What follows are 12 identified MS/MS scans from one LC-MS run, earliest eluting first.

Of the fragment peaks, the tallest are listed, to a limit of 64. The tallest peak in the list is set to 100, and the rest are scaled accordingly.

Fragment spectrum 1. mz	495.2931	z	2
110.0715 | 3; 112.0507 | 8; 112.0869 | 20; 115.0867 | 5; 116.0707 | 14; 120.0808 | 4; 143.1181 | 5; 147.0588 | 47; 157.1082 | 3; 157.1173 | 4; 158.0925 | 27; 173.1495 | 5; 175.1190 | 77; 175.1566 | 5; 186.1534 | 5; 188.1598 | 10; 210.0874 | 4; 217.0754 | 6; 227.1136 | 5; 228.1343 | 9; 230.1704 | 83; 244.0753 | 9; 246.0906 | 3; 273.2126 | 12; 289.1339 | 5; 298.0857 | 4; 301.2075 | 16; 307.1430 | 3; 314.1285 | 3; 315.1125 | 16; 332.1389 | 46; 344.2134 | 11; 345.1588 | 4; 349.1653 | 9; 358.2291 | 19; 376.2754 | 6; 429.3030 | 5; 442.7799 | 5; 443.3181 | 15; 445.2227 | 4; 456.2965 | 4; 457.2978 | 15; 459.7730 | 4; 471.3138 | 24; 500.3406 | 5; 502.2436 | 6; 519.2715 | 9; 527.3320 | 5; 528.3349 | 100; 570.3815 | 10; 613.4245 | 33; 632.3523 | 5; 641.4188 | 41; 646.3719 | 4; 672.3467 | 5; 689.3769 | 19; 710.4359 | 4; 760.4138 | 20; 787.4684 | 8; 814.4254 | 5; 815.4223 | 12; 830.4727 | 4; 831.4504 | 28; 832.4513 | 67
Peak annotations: y1 at 175.1190, y2 at 349.1653, y4 at 519.2715, y5 at 632.3523, y6 at 689.3769, b1 at 301.2075, b2 at 358.2291, b3 at 471.3138, b4 at 528.3349, b5 at 641.4188, y1-H2O at 157.1082, y1-NH3 at 158.0925, y2-NH3 at 332.1389, y3-NH3 at 445.2227, y4-NH3 at 502.2436, y6-NH3 at 672.3467, a1 at 273.2126, a3 at 443.3181, a4 at 500.3406, a5 at 613.4245, internal GLG at 228.1343, internal GLC[+71.0371] at 345.1588, immonium R-NH3 at 112.0869, intact tag at 230.1704
What it could be:
1. [+229.1629]-AGLGLC[+71.0371]R [0.90]

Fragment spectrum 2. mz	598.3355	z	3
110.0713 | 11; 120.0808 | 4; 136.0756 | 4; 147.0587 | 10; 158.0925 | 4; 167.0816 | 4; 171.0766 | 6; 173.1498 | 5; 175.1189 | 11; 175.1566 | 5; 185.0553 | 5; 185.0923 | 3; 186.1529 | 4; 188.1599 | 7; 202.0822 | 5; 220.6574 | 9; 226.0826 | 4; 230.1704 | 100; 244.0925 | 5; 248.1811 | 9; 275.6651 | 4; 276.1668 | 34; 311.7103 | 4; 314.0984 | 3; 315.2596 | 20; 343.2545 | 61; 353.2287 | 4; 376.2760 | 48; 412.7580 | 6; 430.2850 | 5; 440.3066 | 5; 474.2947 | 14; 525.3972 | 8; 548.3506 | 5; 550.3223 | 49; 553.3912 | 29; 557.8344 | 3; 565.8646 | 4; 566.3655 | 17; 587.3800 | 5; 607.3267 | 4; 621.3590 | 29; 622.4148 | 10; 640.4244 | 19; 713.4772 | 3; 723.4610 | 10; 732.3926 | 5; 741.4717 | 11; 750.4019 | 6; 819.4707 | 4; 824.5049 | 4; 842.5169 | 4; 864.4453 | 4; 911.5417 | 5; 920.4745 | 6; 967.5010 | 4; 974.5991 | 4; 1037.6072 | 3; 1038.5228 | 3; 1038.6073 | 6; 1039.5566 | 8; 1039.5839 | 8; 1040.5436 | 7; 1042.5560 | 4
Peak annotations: y1 at 376.2760, y2 at 550.3223, y2++ at 275.6651, y3 at 621.3590, y4 at 750.4019, y5 at 864.4453, b1 at 343.2545, b2 at 440.3066, b3 at 553.3912, b4 at 640.4244, b5 at 741.4717, b6 at 842.5169, y4-H2O at 732.3926, b4-H2O at 622.4148, b5-H2O at 723.4610, b6-H2O at 824.5049, b7-H2O at 911.5417, a1 at 315.2596, a3 at 525.3972, a5 at 713.4772, internal SN at 202.0822, internal NE-H2O at 226.0826, internal NE at 244.0925, intact tag at 230.1704
What it could be:
1. [+229.1629]-LPLSTTSNEAC[+71.0371]K[+229.1629] [0.90]

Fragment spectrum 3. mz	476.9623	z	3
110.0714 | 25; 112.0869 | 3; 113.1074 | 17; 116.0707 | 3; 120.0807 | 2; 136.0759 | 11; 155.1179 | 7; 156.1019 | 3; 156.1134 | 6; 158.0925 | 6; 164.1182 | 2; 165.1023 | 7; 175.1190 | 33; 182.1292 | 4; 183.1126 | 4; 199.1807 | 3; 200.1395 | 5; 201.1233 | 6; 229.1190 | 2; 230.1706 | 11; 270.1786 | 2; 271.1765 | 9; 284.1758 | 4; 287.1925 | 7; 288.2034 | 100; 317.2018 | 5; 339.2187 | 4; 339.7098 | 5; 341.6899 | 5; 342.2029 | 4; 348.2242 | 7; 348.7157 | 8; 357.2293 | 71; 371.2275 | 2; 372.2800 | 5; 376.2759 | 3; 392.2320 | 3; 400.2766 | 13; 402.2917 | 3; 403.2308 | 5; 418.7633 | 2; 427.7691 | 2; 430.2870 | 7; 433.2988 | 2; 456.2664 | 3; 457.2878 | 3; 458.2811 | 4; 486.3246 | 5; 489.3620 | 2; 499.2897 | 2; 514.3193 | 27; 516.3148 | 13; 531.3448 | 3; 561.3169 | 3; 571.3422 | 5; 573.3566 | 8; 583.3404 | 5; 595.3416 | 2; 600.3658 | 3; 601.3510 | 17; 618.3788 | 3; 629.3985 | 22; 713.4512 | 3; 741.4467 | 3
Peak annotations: y1 at 175.1190, y2 at 288.2034, y3 at 403.2308, y4 at 516.3148, b2 at 430.2870, b6++ at 457.2878, b8++ at 571.3422, y1-NH3 at 158.0925, y2-NH3 at 271.1765, y4-NH3 at 499.2897, a2 at 402.2917, internal IDL at 342.2029, immonium R-NH3 at 112.0869, intact tag at 230.1706
What it could be:
1. [+229.1629]-LSDLRVIDLR [0.95]
Formula: C60[13C]4H114N17[15N]O18; Mass error: -0.9 ppm; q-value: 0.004

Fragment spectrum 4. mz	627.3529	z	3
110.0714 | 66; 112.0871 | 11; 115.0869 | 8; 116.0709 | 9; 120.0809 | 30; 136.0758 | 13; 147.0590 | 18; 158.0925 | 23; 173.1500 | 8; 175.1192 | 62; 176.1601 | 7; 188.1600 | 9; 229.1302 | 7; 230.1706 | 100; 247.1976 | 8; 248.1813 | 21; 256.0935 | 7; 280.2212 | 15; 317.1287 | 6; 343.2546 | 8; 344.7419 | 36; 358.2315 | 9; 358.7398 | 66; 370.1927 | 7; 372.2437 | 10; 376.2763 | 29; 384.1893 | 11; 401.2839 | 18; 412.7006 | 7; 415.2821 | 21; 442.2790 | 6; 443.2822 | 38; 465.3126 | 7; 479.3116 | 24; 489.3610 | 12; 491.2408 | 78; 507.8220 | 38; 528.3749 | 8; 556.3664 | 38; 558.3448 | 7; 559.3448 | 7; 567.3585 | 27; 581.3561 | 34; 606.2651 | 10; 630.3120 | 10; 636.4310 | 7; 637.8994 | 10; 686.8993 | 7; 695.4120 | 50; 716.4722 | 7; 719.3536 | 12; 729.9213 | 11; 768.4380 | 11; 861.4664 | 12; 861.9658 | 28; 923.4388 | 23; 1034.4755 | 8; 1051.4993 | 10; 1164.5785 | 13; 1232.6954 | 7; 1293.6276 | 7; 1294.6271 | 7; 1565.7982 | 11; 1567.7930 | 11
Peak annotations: y1 at 175.1192, y4 at 491.2408, y5 at 606.2651, y6 at 719.3536, y8 at 923.4388, y9 at 1051.4993, y10 at 1164.5785, y11 at 1293.6276, b2 at 716.4722, b2++ at 358.7398, b3++ at 415.2821, b4++ at 479.3116, b5++ at 507.8220, b6++ at 581.3561, b7++ at 637.8994, b8++ at 695.4120, y1-NH3 at 158.0925, y2-NH3 at 229.1302, y9-NH3 at 1034.4755, b8-NH3++ at 686.8993, internal C[+71.0371]AA at 317.1287, immonium R-NH3 at 112.0871, immonium F at 120.0809, intact tag at 230.1706, y11 M+1 at 1294.6271
What it could be:
1. [+229.1629]-K[+229.1629]EIQGFLDC[+71.0371]AAR [0.90]

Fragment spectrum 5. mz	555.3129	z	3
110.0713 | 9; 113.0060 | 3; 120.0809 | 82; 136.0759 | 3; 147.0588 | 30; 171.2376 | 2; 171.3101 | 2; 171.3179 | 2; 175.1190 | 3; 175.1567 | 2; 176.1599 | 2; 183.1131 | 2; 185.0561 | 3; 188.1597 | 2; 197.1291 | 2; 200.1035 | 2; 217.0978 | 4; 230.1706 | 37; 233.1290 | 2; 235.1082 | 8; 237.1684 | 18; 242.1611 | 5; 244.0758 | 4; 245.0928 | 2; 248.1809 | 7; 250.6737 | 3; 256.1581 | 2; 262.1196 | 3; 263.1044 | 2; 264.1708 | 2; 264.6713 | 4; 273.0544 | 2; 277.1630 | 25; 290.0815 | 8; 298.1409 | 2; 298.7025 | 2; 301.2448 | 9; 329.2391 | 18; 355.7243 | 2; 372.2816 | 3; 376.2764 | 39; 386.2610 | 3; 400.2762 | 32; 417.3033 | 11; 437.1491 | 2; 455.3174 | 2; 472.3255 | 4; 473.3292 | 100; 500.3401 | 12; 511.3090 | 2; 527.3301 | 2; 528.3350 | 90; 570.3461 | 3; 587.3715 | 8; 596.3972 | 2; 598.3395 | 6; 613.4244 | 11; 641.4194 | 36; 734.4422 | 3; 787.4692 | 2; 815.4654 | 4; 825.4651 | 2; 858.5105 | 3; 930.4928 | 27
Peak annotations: y1 at 376.2764, y2 at 473.3292, y2++ at 237.1684, y3 at 587.3715, y4 at 734.4422, b1 at 329.2391, b2 at 400.2762, b3 at 528.3350, b4 at 641.4194, b5 at 815.4654, b6 at 930.4928, y2-H2O at 455.3174, y3-NH3 at 570.3461, b3-NH3 at 511.3090, a1 at 301.2448, a2 at 372.2816, a3 at 500.3401, a4 at 613.4244, a5 at 787.4692, internal AQ at 200.1035, internal DF-CO at 235.1082, internal FN at 262.1196, internal DF at 263.1044, internal C[+71.0371]D at 290.0815, internal C[+71.0371]DF at 437.1491, immonium F at 120.0809, intact tag at 230.1706
What it could be:
1. [+229.1629]-VAQLC[+71.0371]DFNPK[+229.1629] [0.90]

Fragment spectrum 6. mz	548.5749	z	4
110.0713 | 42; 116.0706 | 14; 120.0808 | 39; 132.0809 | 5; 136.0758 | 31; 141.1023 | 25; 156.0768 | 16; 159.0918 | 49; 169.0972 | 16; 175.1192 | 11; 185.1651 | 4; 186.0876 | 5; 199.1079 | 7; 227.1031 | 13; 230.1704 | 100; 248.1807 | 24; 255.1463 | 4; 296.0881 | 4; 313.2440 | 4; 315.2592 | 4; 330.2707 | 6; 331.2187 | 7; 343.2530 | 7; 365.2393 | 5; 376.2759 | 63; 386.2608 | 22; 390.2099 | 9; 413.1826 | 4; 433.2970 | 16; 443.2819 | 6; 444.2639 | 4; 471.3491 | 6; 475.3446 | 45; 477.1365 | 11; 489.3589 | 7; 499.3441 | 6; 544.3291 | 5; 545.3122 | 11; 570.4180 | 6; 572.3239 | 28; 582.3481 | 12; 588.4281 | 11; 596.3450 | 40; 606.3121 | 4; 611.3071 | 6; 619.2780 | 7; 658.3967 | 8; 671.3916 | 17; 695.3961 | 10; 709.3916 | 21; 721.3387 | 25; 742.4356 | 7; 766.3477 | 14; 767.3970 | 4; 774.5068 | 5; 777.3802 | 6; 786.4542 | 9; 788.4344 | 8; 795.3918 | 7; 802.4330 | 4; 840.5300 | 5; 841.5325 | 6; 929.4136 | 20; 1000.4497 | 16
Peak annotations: y1 at 376.2759, y2 at 475.3446, y3 at 588.4281, y4 at 774.5068, b1 at 331.2187, b3 at 606.3121, b4 at 721.3387, b6++ at 596.3450, b8++ at 709.3916, b9++ at 802.4330, y3-H2O at 570.4180, internal PEW at 413.1826, immonium W at 159.0918, intact tag at 230.1704
What it could be:
1. [+229.1629]-TC[+71.0371]TDIK[+229.1629]PEWLVK[+229.1629] [0.90]

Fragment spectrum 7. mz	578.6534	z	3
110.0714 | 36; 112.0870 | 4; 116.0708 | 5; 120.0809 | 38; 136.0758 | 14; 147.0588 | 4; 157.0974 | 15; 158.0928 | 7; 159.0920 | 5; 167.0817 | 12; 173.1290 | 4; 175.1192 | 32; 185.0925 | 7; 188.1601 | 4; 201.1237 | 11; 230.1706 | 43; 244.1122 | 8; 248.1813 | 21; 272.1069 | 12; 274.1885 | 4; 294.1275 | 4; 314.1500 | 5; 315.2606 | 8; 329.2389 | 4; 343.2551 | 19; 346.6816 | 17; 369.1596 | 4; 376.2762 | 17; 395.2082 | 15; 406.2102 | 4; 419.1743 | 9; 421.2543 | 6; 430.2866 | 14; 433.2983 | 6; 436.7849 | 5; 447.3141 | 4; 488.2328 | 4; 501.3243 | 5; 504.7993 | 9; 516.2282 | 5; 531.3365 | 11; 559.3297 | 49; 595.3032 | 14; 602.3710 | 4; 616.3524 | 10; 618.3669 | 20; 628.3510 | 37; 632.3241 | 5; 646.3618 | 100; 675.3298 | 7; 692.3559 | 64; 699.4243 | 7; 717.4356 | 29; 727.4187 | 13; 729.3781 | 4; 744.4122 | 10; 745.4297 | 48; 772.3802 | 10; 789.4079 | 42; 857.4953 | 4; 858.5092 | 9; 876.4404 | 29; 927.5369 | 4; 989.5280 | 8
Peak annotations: y1 at 175.1192, y2 at 274.1885, y3 at 421.2543, y4 at 595.3032, y5 at 692.3559, y5++ at 346.6816, y6 at 789.4079, y6++ at 395.2082, y7 at 876.4404, y8 at 989.5280, b1 at 343.2551, b2 at 430.2866, b3 at 559.3297, b4 at 646.3618, b5 at 745.4297, b6 at 858.5092, y1-NH3 at 158.0928, y5-NH3 at 675.3298, y6-NH3 at 772.3802, b4-H2O at 628.3510, b5-H2O at 727.4187, b7-H2O at 927.5369, a1 at 315.2606, a3 at 531.3365, a4 at 618.3669, a5 at 717.4356, internal SP-CO at 157.0974, internal SP-H2O at 167.0817, internal LS-CO at 173.1290, internal SP at 185.0925, internal LS at 201.1237, internal PC[+71.0371]-CO at 244.1122, internal PC[+71.0371] at 272.1069, internal PPC[+71.0371] at 369.1596, internal PC[+71.0371]F at 419.1743, internal PPC[+71.0371]F at 516.2282, immonium R-NH3 at 112.0870, immonium F at 120.0809, intact tag at 230.1706
What it could be:
1. [+229.1629]-LSESVLSPPC[+71.0371]FVR [0.90]

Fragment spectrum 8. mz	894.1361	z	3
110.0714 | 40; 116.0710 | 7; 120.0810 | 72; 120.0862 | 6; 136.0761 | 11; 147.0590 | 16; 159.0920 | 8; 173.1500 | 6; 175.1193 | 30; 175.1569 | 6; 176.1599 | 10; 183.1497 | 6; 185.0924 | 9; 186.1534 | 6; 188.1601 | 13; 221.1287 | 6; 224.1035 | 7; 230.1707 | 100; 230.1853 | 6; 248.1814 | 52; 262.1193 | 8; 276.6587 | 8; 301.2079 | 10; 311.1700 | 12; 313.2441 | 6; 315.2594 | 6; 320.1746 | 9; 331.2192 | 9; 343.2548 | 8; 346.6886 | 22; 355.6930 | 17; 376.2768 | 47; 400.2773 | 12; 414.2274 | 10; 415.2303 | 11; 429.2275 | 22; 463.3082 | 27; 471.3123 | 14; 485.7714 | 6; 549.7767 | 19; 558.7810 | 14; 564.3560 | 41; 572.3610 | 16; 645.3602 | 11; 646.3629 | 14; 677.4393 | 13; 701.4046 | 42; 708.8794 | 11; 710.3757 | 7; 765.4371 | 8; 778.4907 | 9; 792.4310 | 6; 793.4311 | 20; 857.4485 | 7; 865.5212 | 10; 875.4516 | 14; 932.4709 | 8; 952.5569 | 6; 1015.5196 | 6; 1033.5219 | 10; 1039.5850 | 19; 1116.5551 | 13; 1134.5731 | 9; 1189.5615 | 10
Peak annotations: y1 at 376.2768, y2 at 463.3082, y3 at 564.3560, y4 at 677.4393, y5 at 778.4907, y6 at 865.5212, y7 at 952.5569, y8 at 1039.5850, b1 at 301.2079, b2 at 400.2773, b3 at 471.3123, b4 at 572.3610, b5 at 701.4046, b6 at 875.4516, b7 at 932.4709, b8 at 1033.5219, b9 at 1134.5731, b6-H2O at 857.4485, b8-H2O at 1015.5196, b9-H2O at 1116.5551, immonium F at 120.0810, intact tag at 230.1707
What it could be:
1. [+229.1629]-AVATEC[+71.0371]GTTFFNVSSSTLTSK[+229.1629] [0.90]

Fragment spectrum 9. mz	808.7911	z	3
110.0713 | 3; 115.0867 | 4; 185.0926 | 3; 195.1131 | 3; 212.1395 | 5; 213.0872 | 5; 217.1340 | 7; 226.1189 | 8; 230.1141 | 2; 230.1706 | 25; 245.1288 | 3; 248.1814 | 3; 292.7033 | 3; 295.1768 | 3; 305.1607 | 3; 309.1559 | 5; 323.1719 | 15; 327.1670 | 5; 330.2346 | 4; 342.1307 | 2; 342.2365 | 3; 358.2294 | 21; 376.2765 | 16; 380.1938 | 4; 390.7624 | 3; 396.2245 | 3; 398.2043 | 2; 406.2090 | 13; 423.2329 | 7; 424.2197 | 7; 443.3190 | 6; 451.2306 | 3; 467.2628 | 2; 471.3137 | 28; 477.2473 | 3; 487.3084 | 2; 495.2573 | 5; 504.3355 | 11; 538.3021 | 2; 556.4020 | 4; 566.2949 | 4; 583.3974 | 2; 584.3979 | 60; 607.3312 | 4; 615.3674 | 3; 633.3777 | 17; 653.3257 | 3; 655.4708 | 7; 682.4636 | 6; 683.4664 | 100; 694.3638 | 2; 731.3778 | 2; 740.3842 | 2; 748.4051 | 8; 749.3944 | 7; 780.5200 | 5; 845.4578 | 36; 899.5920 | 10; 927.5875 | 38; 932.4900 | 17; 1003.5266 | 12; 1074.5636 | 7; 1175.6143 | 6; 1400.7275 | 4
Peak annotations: y1 at 376.2765, y2 at 504.3355, y3 at 633.3777, y4 at 748.4051, y5 at 845.4578, y5++ at 423.2329, y6 at 932.4900, y7 at 1003.5266, y8 at 1074.5636, y9 at 1175.6143, y11 at 1400.7275, y12++ at 749.3944, b1 at 358.2294, b2 at 471.3137, b3 at 584.3979, b4 at 683.4664, b5 at 780.5200, b6 at 927.5875, y2-NH3 at 487.3084, y3-H2O at 615.3674, y4-NH3 at 731.3778, y12-H2O++ at 740.3842, a1 at 330.2346, a2 at 443.3190, a3 at 556.4020, a4 at 655.4708, a6 at 899.5920, internal SP at 185.0926, internal PP at 195.1131, internal PD at 213.0872, internal PF-CO at 217.1340, internal PQ at 226.1189, internal QT at 230.1141, internal PF at 245.1288, internal PQT-H2O at 309.1559, internal PPQ at 323.1719, internal PQT at 327.1670, internal PDE at 342.1307, internal PQTA at 398.2043, internal PPQT at 424.2197, internal PPQTA at 495.2573, internal PPQTAA at 566.2949, intact tag at 230.1706
What it could be:
1. [+229.1629]-QILVPFPPQTAASPDEQK[+229.1629] [0.99]
Formula: C105[13C]8H180N24[15N]2O32; Mass error: +2.0 ppm; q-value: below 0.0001

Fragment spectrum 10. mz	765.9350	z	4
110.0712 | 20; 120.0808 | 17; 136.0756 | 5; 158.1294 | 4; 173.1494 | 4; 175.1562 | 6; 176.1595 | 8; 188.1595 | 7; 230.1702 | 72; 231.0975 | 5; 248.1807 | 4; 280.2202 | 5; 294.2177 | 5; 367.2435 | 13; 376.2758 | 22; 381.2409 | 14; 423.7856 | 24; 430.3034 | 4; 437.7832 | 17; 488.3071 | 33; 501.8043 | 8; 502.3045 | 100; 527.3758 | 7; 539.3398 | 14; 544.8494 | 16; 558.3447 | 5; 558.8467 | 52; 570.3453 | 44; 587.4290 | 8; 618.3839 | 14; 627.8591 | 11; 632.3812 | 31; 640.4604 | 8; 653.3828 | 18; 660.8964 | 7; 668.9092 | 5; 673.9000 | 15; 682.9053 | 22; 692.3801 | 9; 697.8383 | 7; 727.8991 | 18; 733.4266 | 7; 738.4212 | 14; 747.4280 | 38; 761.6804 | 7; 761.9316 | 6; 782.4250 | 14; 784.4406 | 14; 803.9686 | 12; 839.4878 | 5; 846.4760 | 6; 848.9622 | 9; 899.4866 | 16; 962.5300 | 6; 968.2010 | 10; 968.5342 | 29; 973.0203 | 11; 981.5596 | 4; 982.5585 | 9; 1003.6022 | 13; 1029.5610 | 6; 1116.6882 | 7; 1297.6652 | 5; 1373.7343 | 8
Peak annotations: y1 at 376.2758, y2 at 539.3398, y3 at 653.3828, y4 at 782.4250, y5++ at 570.3453, y6++ at 627.8591, y7++ at 692.3801, y8++ at 727.8991, y9++ at 784.4406, y10++ at 848.9622, y11++ at 899.4866, y12++ at 973.0203, y13++ at 1029.5610, b1 at 587.4290, b1++ at 294.2177, b2++ at 381.2409, b3++ at 437.7832, b4 at 1003.6022, b4++ at 502.3045, b5 at 1116.6882, b5++ at 558.8467, b6++ at 632.3812, b7++ at 682.9053, b8++ at 747.4280, b9++ at 803.9686, b10++ at 839.4878, b7-H2O++ at 673.9000, b8-H2O++ at 738.4212, precursor-NH3++++ at 761.6804, internal TE at 231.0975, immonium F at 120.0808, immonium Y at 136.0756, intact tag at 230.1702, precursor-NH3++++ M+1 at 761.9316
What it could be:
1. [+229.1629]-K[+229.1629]C[+71.0371]LELFTELAEDK[+229.1629]ENYK[+229.1629] [0.90]

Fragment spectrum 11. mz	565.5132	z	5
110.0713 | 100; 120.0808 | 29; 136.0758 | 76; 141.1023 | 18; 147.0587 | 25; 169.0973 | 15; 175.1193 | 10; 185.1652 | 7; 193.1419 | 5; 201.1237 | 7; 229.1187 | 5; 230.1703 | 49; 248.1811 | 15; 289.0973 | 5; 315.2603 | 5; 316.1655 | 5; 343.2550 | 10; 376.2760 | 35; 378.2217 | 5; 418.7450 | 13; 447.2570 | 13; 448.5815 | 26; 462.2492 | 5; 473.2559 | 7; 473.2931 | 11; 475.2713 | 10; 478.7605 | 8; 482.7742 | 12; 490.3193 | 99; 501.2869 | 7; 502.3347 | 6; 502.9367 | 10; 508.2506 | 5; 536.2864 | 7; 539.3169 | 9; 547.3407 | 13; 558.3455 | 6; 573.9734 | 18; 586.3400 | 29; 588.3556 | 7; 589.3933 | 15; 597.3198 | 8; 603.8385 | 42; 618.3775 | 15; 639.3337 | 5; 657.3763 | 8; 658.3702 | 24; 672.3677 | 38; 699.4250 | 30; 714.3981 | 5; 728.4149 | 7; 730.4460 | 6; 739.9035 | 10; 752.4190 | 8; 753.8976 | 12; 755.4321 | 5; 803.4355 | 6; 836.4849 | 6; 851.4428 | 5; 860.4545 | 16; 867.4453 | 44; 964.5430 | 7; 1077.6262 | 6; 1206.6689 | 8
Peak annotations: y1 at 376.2760, y2 at 490.3193, y3 at 589.3933, b2 at 473.2559, b3 at 586.3400, b4 at 699.4250, b5 at 836.4849, b5++ at 418.7450, b6++ at 447.2570, b7 at 964.5430, b7++ at 482.7742, b8 at 1077.6262, b8++ at 539.3169, b9 at 1206.6689, b9++ at 603.8385, b10++ at 672.3677, b10+++ at 448.5815, b11++ at 753.8976, b11+++ at 502.9367, b12++ at 803.4355, b13++ at 860.4545, b13+++ at 573.9734, y2-NH3 at 473.2931, b13-H2O++ at 851.4428, a3 at 558.3455, internal LD-CO at 201.1237, internal LD at 229.1187, internal NC[+71.0371] at 289.0973, immonium H at 110.0713, immonium Y at 136.0758, intact tag at 230.1703
What it could be:
1. [+229.1629]-ENLLHGALEHYVNC[+71.0371]LDLVNK[+229.1629] [0.90]

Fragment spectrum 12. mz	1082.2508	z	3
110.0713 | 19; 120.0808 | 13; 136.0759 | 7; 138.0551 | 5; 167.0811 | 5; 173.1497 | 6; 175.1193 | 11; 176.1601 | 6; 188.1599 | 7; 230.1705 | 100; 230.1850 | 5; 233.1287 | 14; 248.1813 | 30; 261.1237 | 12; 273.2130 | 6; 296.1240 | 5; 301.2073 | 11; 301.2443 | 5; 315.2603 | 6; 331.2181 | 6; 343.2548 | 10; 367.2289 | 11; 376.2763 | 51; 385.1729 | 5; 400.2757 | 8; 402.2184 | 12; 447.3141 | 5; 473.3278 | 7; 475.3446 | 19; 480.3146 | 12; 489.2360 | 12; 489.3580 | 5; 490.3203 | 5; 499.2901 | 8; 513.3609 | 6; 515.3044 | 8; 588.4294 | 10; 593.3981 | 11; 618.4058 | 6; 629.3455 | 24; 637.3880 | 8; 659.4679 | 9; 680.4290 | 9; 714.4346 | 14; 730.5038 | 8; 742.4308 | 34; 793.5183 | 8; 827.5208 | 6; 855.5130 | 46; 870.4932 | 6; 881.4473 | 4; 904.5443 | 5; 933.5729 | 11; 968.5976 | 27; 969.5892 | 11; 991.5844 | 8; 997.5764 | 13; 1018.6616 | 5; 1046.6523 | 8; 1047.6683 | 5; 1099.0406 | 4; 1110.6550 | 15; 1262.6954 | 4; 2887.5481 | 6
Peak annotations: y1 at 376.2763, y2 at 475.3446, y3 at 588.4294, y4 at 659.4679, y5 at 730.5038, y6 at 904.5443, y7 at 991.5844, y10 at 1262.6954, y15++ at 881.4473, b1 at 367.2289, b2 at 480.3146, b3 at 593.3981, b4 at 680.4290, b5 at 793.5183, b7 at 997.5764, b7++ at 499.2901, b8 at 1110.6550, b11++ at 742.4308, b7-CH4SO at 933.5729, b8-CH4SO at 1046.6523, internal APSE at 385.1729, internal PYLD at 489.2360, immonium H at 110.0713, immonium Y at 136.0759, intact tag at 230.1705
What it could be:
1. [+229.1629]-HLLSLM[+15.9949]GIPYLDAPSEAEASC[+71.0371]AALVK[+229.1629] [0.90]

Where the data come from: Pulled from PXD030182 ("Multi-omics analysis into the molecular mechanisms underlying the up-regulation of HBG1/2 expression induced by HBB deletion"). The sample was taken from Homo sapiens. The sample: strain: HUDEP2; material: cells; mixed conditions: wild type and HBB knockout. Digestion was done with trypsin. Run on LTQ Orbitrap, fragmented with HCD.